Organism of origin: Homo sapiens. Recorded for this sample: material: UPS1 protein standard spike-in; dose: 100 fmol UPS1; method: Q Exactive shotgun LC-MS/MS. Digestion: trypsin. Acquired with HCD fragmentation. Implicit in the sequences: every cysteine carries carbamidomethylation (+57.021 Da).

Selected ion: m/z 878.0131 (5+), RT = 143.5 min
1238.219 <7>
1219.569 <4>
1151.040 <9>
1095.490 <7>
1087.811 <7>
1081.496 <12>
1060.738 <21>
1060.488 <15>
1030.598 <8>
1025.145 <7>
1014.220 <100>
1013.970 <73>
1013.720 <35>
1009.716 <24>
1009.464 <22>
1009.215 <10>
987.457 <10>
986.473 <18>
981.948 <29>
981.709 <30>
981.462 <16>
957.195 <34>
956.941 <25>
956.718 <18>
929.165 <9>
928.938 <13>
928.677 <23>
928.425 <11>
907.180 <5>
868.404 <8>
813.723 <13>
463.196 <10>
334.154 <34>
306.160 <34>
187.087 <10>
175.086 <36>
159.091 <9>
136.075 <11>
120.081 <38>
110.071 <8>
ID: FWEVISDEHGIDPTGTYHGDSDLQLDRISVYYNEATGGK at M+1 (low)
Ions assigned: y21^2+ = 1151.040, y22^2+ +H = 1219.569, y27^3+ = 986.473, y30^3+ +GID = 1081.496, b2 +FW = 334.154, b3 +E = 463.196, b29^3+ = 1095.490, a2 = 306.160, immonium H = 110.071, immonium F = 120.081, immonium Y = 136.075, immonium W = 159.091